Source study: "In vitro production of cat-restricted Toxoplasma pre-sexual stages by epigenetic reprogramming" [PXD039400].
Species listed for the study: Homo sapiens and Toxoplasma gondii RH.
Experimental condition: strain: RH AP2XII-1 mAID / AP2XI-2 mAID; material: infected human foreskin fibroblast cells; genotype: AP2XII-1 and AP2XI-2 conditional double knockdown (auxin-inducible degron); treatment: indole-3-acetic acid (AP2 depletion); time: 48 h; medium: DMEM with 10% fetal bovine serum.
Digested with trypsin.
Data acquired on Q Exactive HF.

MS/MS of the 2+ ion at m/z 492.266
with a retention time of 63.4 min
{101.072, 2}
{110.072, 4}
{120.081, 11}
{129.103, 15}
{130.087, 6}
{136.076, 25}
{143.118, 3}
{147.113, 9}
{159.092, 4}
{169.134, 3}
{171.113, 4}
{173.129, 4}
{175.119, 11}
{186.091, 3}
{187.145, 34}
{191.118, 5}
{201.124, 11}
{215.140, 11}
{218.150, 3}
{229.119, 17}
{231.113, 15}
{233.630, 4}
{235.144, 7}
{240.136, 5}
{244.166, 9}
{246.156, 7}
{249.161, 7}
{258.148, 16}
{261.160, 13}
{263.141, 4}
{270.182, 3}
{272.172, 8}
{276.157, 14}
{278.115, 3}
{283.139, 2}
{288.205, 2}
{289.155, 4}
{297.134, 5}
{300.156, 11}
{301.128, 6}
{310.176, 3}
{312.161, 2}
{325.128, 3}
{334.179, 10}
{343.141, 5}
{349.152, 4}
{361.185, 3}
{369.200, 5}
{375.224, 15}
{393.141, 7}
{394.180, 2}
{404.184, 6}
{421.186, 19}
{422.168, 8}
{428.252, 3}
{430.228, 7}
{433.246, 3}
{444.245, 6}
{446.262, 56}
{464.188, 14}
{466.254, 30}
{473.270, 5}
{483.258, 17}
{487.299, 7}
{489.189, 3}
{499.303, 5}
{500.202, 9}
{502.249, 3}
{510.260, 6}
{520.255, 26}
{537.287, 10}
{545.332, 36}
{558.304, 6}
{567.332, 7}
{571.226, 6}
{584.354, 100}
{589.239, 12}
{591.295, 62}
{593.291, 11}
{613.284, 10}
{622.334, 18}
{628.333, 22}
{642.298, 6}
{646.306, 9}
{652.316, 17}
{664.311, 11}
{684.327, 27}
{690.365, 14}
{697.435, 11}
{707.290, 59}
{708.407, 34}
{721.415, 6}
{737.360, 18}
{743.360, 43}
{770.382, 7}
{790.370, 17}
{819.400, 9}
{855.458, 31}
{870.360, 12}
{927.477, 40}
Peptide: QFYVAVEK
Confidence: confident, 99%
Lower-ranked matches: n/a
Modifications: none | Chemical formula: C47H70N10O13 | Matched intensity: 35% | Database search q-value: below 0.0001 | Source protein: RNA helicase (BN1205_001330, A0A0F7VFL4) | Residues: 254-261 | Species: Toxoplasma gondii | Neutral mass: 982.517 Da | Order taken from the database: none
Annotation:
a1	101.072
Imm-F	120.081
y1-H2O	129.103
y1-NH3	130.087
Imm-Y	136.076
y1	147.113
y2-H2O	258.148
int(VAV)	270.182
y2	276.157
int(AVE)	300.156
int(YVA)	334.179
y3	375.224
b3-H2O	421.186
b3-NH3	422.168
y4-H2O	428.252
int(YVAV)	433.246
y4	446.262
prec-H2O++	483.258
b4-H2O	520.255
y5	545.332
b5-H2O	591.295
b6-H2O	690.365
y6	708.407
b7-H2O	819.400
y7	855.458